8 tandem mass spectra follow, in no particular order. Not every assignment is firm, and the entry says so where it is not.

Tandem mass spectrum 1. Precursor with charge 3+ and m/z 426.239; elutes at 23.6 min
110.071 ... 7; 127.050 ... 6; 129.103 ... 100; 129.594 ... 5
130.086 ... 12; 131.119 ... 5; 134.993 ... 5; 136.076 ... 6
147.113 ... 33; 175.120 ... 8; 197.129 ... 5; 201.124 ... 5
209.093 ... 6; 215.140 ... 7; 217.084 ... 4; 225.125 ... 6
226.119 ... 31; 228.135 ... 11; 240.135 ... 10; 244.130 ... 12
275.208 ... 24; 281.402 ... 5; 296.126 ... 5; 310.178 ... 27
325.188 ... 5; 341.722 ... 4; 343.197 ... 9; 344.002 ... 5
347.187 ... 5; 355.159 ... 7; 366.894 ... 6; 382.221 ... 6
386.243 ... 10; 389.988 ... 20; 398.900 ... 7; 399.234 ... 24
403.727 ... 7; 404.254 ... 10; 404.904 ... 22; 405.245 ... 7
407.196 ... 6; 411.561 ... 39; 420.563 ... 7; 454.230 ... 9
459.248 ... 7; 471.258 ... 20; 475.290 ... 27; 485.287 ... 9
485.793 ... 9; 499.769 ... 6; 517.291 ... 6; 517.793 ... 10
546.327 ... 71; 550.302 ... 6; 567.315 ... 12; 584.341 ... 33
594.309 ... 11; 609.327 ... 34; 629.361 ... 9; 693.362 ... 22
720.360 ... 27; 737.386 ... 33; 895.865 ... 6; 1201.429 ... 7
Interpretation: DKVQLM(ox)AAEKK
Match confidence: high, 99%
Lower-ranked matches: none found
Calculated monoisotopic mass: 1275.6857 Da
Intensity explained: 56%
Backbone bonds with an ion: 9 of 10
Taxon: Homo sapiens
Neutral mass: 1275.695 Da
Residues the ladder does not order: D1-K2
Marked peaks:
- 147.113: y1
- 275.208: y2
- 404.254: y3
- 475.290: y4
- 546.327: y5
- 693.362: y6
- 347.187: y6++
- 403.727: y7++
- 517.291: y9++
- 244.130: b2
- 343.197: b3
- 471.258: b4
- 584.341: b5
- 129.103: y1-H2O
- 130.086: y1-NH3
- 129.594: y2-NH3++
- 386.243: y3-H2O
- 629.361: y6-CH4SO
- 459.248: y8-NH3++
- 226.119: b2-H2O
- 325.188: b3-H2O
- 454.230: b4-NH3
- 567.315: b5-NH3
- 404.904: parent-CH4SO+++
- 420.563: parent-NH3+++
- 228.135: int VQ

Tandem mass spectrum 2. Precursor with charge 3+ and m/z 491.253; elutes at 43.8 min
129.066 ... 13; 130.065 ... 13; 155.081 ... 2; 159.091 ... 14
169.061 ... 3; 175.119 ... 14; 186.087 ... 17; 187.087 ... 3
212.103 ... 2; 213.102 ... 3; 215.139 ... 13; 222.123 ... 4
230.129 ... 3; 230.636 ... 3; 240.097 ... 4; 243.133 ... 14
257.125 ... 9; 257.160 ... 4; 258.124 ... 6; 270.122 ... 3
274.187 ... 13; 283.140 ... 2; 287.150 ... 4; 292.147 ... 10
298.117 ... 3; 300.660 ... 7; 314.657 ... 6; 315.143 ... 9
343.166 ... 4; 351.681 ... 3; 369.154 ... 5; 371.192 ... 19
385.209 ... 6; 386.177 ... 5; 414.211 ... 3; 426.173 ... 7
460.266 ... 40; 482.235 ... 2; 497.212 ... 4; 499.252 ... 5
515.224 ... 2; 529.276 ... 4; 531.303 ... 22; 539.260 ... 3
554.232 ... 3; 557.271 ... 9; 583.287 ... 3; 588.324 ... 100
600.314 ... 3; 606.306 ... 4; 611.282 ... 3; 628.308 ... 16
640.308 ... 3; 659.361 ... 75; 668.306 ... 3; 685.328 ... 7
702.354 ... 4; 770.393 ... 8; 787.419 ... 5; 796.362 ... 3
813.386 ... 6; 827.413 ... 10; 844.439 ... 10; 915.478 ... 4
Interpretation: LEQWAGQAGAWVR
Match confidence: high, 99%
Lower-ranked matches: none found
Calculated monoisotopic mass: 1470.7368 Da
Intensity explained: 80%
Backbone bonds with an ion: 11 of 12
Taxon: Homo sapiens
Neutral mass: 1470.737 Da
Residues the ladder does not order: L1-E2
Marked peaks:
- 175.119: y1
- 274.187: y2
- 460.266: y3
- 230.636: y3++
- 531.303: y4
- 588.324: y5
- 659.361: y6
- 787.419: y7
- 844.439: y8
- 915.478: y9
- 243.133: b2
- 371.192: b3
- 557.271: b4
- 628.308: b5
- 685.328: b6
- 813.386: b7
- 257.160: y2-NH3
- 222.123: y3-NH3++
- 770.393: y7-NH3
- 827.413: y8-NH3
- 414.211: y8-NH3++
- 539.260: b4-H2O
- 611.282: b5-NH3
- 668.306: b6-NH3
- 796.362: b7-NH3
- 215.139: a2
- 529.276: a4
- 600.314: a5
- 129.066: int AG
- 186.087: int GQ
- 230.129: int WA-CO
- 257.125: int AGQ
- 258.124: int WA
- 287.150: int QW-CO
- 315.143: int QW
- 515.224: int EQWA
- 159.091: imm(W)

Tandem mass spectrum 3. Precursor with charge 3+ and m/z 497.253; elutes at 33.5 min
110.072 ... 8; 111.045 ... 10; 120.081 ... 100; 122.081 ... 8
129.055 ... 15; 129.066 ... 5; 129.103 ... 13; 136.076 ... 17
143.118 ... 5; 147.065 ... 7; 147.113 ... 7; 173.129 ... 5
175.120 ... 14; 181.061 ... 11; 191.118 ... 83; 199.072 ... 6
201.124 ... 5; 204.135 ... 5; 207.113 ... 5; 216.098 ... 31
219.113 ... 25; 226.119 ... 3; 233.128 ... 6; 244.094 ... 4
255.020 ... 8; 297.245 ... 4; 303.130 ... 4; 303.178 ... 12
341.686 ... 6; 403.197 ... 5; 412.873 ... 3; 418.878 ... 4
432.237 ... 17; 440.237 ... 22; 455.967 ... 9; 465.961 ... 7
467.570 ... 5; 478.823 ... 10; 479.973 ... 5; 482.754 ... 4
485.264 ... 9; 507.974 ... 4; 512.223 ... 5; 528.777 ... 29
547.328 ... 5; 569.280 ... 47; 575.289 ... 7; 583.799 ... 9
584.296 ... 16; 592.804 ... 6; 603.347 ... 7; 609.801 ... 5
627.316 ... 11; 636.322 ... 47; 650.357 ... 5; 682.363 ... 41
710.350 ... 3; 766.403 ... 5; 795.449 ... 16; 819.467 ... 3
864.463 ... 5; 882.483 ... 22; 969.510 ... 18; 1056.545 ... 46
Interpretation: AFSQSSSLIEHQR
Match confidence: fairly high, 85%
Lower-ranked matches: AFSQSSSLIQ(deam)HQR - very low, 5%
More than one peptide fits the precursor and some of the fragments.
Calculated monoisotopic mass: 1488.7321 Da
Intensity explained: 71%
Backbone bonds with an ion: 11 of 12
Neutral mass: 1488.737 Da
Residues the ladder does not order: A1-F2
Marked peaks for the first candidate:
- 175.120: y1
- 303.178: y2
- 440.237: y3
- 569.280: y4
- 682.363: y5
- 341.686: y5++
- 795.449: y6
- 882.483: y7
- 969.510: y8
- 485.264: y8++
- 1056.545: y9
- 528.777: y9++
- 592.804: y10++
- 636.322: y11++
- 219.113: b2
- 864.463: y7-H2O
- 583.799: y10-H2O++
- 584.296: y10-NH3++
- 627.316: y11-H2O++
- 191.118: a2
- 173.129: int SL-CO
- 201.124: int SL
- 216.098: int SQ
- 303.130: int SQS
- 110.072: imm(H)
- 120.081: imm(F)

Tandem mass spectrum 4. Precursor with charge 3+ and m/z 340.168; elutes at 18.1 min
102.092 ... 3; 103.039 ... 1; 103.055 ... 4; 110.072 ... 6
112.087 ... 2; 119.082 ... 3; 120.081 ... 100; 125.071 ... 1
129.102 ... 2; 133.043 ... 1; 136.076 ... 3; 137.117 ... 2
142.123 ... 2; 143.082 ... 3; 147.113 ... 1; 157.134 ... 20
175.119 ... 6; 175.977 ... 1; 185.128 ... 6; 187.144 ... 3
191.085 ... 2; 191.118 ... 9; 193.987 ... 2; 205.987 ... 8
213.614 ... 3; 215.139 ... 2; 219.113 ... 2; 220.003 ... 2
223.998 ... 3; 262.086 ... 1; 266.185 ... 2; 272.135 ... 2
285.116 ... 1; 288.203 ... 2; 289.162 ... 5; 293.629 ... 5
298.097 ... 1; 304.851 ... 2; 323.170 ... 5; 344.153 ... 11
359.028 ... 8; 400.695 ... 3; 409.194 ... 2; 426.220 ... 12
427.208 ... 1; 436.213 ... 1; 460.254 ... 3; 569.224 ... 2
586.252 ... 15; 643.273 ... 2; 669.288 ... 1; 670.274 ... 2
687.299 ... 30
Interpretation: FAITC(cam)HNR
Match confidence: high, 99%
Lower-ranked matches: none found
Calculated monoisotopic mass: 1017.4814 Da
Intensity explained: 79%
Backbone bonds with an ion: 7 of 7
Taxon: Homo sapiens
Neutral mass: 1017.482 Da
Residues the ladder does not order: none
Marked peaks:
- 175.119: y1
- 289.162: y2
- 426.220: y3
- 213.614: y3++
- 586.252: y4
- 293.629: y4++
- 687.299: y5
- 344.153: y5++
- 400.695: y6++
- 436.213: y7++
- 219.113: b2
- 272.135: y2-NH3
- 409.194: y3-NH3
- 569.224: y4-NH3
- 285.116: y4-NH3++
- 669.288: y5-H2O
- 670.274: y5-NH3
- 427.208: y7-H2O++
- 191.118: a2
- 157.134: int AI-CO
- 185.128: int AI
- 187.144: int IT-CO
- 215.139: int IT
- 262.086: int TC(cam)
- 298.097: int C(cam)H
- 110.072: imm(H)
- 112.087: imm(R-NH3)
- 120.081: imm(F)
- 133.043: imm(C(cam))

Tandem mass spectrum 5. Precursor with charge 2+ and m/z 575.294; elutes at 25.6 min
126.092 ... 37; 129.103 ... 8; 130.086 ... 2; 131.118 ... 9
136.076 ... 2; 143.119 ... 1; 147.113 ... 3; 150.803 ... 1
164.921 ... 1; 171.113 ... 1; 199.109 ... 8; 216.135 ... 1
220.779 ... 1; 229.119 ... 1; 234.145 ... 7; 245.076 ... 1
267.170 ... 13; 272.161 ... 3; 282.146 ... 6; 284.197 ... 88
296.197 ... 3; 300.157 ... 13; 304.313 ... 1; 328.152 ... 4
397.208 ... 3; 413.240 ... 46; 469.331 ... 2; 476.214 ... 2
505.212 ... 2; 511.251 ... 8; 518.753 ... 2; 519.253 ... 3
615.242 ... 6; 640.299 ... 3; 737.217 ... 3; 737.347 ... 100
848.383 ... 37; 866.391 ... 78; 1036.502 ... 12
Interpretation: IK(ac)EPENYSK
Match confidence: low, 50%
Lower-ranked matches: (ac)-IKEPENYSK - low, 50%
Same sequence; the site is what is uncertain.
Taxon: Homo sapiens
Neutral mass: 1148.573 Da
Marked peaks for the first candidate:
- 147.113: y1
- 234.145: y2
- 397.208: y3
- 511.251: y4
- 640.299: y5
- 737.347: y6
- 866.391: y7
- 1036.502: y8
- 518.753: y8++
- 284.197: b2
- 413.240: b3
- 129.103: y1-H2O
- 130.086: y1-NH3
- 216.135: y2-H2O
- 848.383: y7-H2O
- 267.170: b2-NH3
- 272.161: int K(ac)E-CO
- 282.146: int K(ac)E-H2O
- 300.157: int K(ac)E
- 126.092: imm(K(ac)-NH3)
- 136.076: imm(Y)
- 143.119: imm(K(ac))

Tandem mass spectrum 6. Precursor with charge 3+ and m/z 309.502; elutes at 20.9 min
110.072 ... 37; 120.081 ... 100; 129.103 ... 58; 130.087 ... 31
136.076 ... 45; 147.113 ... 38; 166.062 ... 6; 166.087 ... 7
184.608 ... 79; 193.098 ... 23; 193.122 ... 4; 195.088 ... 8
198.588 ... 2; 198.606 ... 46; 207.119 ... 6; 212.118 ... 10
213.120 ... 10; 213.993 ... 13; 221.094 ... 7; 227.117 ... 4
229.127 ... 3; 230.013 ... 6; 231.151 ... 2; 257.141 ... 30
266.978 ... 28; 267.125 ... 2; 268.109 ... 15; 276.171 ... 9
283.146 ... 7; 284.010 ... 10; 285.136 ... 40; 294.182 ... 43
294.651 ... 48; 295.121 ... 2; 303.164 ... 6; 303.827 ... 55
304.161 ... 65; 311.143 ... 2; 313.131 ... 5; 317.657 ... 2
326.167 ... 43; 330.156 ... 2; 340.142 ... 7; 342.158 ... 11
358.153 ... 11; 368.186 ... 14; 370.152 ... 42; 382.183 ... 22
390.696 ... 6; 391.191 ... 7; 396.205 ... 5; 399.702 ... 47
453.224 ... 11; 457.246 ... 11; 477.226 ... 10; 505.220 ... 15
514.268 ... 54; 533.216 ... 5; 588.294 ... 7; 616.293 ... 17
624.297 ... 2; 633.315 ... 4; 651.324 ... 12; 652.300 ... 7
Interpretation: KFHGYFK
Match confidence: high, 99%
Lower-ranked matches: none found
Calculated monoisotopic mass: 925.4810 Da
Intensity explained: 68%
Backbone bonds with an ion: 6 of 6
Taxon: Homo sapiens
Neutral mass: 925.484 Da
Residues the ladder does not order: none
Marked peaks:
- 147.113: y1
- 294.182: y2
- 457.246: y3
- 229.127: y3++
- 514.268: y4
- 651.324: y5
- 326.167: y5++
- 399.702: y6++
- 276.171: b2
- 207.119: b3++
- 633.315: b5
- 390.696: b6++
- 129.103: y1-H2O
- 130.087: y1-NH3
- 317.657: y5-NH3++
- 391.191: y6-NH3++
- 396.205: b3-NH3
- 198.606: b3-NH3++
- 453.224: b4-NH3
- 227.117: b4-NH3++
- 616.293: b5-NH3
- 382.183: b6-NH3++
- 303.827: parent-NH3+++
- 193.098: int GY-CO
- 195.088: int HG
- 221.094: int GY
- 257.141: int FH-CO
- 283.146: int YF-CO
- 285.136: int FH
- 311.143: int YF
- 342.158: int FHG
- 358.153: int HGY
- 505.220: int FHGY
- 110.072: imm(H)
- 120.081: imm(F)
- 136.076: imm(Y)

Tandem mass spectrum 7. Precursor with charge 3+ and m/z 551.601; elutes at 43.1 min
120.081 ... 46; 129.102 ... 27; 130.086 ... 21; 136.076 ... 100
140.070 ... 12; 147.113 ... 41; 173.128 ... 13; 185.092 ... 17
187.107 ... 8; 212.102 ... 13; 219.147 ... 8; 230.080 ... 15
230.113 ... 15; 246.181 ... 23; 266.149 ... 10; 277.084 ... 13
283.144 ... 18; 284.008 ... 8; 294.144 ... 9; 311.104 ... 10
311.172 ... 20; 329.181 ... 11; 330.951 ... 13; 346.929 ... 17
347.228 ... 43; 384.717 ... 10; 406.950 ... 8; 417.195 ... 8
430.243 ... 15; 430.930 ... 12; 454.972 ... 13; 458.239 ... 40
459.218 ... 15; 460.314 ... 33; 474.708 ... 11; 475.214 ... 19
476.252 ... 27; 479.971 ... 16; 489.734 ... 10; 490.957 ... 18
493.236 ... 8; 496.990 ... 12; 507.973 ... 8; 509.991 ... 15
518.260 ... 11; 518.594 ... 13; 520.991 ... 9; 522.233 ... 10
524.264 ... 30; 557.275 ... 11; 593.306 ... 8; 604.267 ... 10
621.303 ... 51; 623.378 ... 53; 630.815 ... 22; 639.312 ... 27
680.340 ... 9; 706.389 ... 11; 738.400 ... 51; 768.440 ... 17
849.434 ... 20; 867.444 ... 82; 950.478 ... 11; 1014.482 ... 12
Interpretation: QTVFYM(ox)EDYLTVK
Match confidence: high, 99%
Lower-ranked matches: none found
Calculated monoisotopic mass: 1651.7804 Da
Intensity explained: 62%
Backbone bonds with an ion: 11 of 12
Taxon: Homo sapiens
Neutral mass: 1651.781 Da
Residues the ladder does not order: Q1-T2
Marked peaks:
- 147.113: y1
- 246.181: y2
- 347.228: y3
- 460.314: y4
- 623.378: y5
- 738.400: y6
- 867.444: y7
- 1014.482: y8
- 230.113: b2
- 329.181: b3
- 476.252: b4
- 639.312: b5
- 129.102: y1-H2O
- 130.086: y1-NH3
- 849.434: y7-H2O
- 950.478: y8-CH4SO
- 212.102: b2-H2O
- 311.172: b3-H2O
- 458.239: b4-H2O
- 459.218: b4-NH3
- 621.303: b5-H2O
- 277.084: int M(ox)E
- 311.104: int YM(ox)
- 120.081: imm(F)
- 136.076: imm(Y)

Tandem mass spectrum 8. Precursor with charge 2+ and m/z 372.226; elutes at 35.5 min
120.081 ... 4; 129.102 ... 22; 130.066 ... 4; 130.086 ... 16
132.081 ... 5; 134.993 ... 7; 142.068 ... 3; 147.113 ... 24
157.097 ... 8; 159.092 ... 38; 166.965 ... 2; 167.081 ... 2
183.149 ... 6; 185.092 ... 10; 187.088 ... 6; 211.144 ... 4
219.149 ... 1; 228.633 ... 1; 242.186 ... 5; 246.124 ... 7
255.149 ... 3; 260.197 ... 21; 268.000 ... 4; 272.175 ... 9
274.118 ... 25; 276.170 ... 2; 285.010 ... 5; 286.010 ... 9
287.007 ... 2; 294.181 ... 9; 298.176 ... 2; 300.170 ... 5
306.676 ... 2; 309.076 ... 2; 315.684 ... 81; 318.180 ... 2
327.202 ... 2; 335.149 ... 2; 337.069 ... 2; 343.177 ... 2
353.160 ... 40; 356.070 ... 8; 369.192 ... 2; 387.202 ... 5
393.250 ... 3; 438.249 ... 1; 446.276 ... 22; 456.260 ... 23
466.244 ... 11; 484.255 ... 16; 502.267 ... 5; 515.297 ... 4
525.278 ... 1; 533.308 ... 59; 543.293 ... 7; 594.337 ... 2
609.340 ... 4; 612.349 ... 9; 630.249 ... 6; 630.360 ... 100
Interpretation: IPSWLK
Match confidence: fairly high, 95%
Lower-ranked matches: none found
Calculated monoisotopic mass: 742.4378 Da
Intensity explained: 77%
Backbone bonds with an ion: 5 of 5
Neutral mass: 742.437 Da
Residues the ladder does not order: none
Marked peaks:
- 147.113: y1
- 260.197: y2
- 446.276: y3
- 533.308: y4
- 630.360: y5
- 315.684: y5++
- 211.144: b2
- 298.176: b3
- 484.255: b4
- 129.102: y1-H2O
- 130.086: y1-NH3
- 242.186: y2-H2O
- 515.297: y4-H2O
- 612.349: y5-H2O
- 306.676: y5-H2O++
- 466.244: b4-H2O
- 183.149: a2
- 456.260: a4
- 157.097: int PS-CO
- 167.081: int PS-H2O
- 185.092: int PS
- 246.124: int SW-CO
- 272.175: int WL-CO
- 274.118: int SW
- 300.170: int WL
- 369.192: int SWL-H2O
- 387.202: int SWL
- 159.092: imm(W)

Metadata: Derived from Homo sapiens. Proteins were subjected to digestion with trypsin. Tandem mass spectra were obtained by HCD.